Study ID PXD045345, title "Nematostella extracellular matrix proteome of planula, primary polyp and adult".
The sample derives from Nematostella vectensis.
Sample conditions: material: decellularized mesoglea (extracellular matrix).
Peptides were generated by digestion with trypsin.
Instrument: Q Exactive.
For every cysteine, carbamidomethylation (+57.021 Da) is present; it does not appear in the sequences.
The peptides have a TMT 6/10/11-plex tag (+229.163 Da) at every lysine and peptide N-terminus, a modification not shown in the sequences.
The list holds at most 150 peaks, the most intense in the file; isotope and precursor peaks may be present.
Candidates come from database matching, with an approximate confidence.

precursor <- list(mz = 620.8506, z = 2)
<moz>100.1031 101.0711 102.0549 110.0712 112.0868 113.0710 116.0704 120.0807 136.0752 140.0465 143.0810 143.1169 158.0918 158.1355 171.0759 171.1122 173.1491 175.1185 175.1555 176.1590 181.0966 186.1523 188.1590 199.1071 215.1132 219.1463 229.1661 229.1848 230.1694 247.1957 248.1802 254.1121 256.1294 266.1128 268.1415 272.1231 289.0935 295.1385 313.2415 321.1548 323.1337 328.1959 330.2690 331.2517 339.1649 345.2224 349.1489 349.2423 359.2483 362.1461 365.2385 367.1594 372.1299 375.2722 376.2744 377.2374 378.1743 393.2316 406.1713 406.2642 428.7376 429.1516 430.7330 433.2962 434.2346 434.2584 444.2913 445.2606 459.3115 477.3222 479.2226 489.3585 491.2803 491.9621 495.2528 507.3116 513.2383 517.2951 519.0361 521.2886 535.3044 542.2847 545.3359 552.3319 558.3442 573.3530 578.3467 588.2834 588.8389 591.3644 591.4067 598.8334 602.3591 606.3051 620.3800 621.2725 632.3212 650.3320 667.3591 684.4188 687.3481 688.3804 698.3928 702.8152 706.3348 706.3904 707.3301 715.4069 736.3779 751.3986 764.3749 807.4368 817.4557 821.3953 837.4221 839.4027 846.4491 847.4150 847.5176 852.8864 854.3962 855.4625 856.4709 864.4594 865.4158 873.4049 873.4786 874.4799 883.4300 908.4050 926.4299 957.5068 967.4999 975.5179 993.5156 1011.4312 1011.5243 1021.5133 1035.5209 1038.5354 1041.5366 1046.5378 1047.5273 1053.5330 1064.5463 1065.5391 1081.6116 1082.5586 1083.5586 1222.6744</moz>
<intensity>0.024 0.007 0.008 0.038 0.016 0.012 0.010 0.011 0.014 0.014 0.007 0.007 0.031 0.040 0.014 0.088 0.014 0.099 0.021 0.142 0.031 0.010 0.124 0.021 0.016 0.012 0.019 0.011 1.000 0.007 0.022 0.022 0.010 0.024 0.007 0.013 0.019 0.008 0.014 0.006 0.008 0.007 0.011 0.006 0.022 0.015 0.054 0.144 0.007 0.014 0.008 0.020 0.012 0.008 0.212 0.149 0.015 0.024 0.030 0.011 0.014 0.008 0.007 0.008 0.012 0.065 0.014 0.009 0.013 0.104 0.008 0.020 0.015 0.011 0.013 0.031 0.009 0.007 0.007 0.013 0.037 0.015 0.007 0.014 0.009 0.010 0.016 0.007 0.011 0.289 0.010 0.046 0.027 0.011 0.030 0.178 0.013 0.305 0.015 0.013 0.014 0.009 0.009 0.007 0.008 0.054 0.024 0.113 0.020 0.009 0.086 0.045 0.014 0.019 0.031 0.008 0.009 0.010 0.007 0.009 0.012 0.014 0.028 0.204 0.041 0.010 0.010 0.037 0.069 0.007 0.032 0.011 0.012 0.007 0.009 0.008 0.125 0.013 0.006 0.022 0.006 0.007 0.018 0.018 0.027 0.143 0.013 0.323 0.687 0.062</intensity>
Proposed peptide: FGTDNTK
Posterior probability: 99%
Modifications: only the fixed ones; Elemental formula: C49[13C]8H91N11[15N]2O17; Mass error: +0.1 ppm; Cleavages seen: 6 of 6; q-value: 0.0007; Measured neutral mass: 1239.687 Da; Order not fixed by the main ion series: none
Peak assignments: immonium F (120.0807), tag ion (230.1694), a1+ (349.2423), y1-NH3+ (359.2483), y1+ (376.2744), b1+ (377.2374), a2+ (406.2642), b2+ (434.2584), y2-H2O+ (459.3115), y2+ (477.3222), a3+ (507.3116), b3-H2O+ (517.2951), b3+ (535.3044), y3-H2O+ (573.3530), y3+ (591.3644), b4-H2O+ (632.3212), b4+ (650.3320), y4-H2O+ (688.3804), y4+ (706.3904), a5+ (736.3779), b5+ (764.3749), y5+ (807.4368), a6+ (837.4221), y6-H2O+ (846.4491), b6-H2O+ (847.4150), y6+ (864.4594), b6+ (865.4158)